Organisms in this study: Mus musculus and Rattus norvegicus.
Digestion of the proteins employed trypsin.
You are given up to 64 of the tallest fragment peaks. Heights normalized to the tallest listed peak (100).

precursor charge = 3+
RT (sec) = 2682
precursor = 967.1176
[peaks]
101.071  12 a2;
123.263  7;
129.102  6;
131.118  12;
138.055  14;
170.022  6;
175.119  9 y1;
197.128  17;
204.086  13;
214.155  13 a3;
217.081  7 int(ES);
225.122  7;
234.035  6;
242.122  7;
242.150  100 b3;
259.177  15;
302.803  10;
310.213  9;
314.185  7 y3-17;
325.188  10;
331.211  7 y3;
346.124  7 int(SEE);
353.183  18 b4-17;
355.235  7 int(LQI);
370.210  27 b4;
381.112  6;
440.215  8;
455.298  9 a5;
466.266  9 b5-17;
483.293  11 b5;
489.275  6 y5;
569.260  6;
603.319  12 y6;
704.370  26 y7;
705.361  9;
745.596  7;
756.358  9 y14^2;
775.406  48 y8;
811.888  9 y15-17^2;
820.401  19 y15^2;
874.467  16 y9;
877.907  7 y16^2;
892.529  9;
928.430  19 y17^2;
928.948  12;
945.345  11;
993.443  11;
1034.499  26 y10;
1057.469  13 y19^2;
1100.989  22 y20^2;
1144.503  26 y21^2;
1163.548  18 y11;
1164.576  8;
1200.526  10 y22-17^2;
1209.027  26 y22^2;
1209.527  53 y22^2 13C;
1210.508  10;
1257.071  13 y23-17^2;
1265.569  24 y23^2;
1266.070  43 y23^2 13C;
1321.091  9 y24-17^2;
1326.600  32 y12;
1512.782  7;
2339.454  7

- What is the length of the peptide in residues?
  Peptide length = 27 residues.

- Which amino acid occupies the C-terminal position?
  Residue: arginine (R).

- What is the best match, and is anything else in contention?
  1. GALQIESSEETDQGKYEC[+57.0215]VATNSAGVR - 0.99

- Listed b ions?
  b3, b4 and b5.

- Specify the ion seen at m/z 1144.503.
  m/z 1144.503 is identified as y21^2, representing the last 21 residues (SSEETDQGKYECVATNSAGVR), charge 2+.

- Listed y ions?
  y1, y3, y5, y6, y7, y8, y9, y10, y11, y12, y14, y15, y16, y17, y19, y20, y21, y22 and y23.

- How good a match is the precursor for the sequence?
  Using the theoretical m/z of 967.1173, one obtains an error of +0.3 ppm.